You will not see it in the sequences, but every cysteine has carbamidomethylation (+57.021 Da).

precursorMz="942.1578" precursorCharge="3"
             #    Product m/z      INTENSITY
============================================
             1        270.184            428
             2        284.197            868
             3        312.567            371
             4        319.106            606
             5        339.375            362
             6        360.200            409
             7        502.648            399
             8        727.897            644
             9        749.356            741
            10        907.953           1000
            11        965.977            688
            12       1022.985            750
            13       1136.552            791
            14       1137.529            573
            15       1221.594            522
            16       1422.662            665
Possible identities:
* AVIVK[Acetyl]NIDDGTSDRPYSHALVAGIDR [low, 60%]
Precursor neutral mass: 2823.452 Da
Identified fragments: 907.953 (y17 2+); 284.197 (b3); 1136.552 (y21 2+); 1022.985 (y19 2+); 727.897 (y13 2+); 1221.594 (y22 2+)

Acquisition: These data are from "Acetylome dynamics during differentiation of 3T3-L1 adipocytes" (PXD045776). Origin (species): Mus musculus. Sample details: strain: 3T3-L1; material: differentiating adipocyte cells; extract: acetyl-lysine peptide immunoaffinity enrichment. Peptides were generated by digestion with trypsin. The instrument was Q Exactive HF.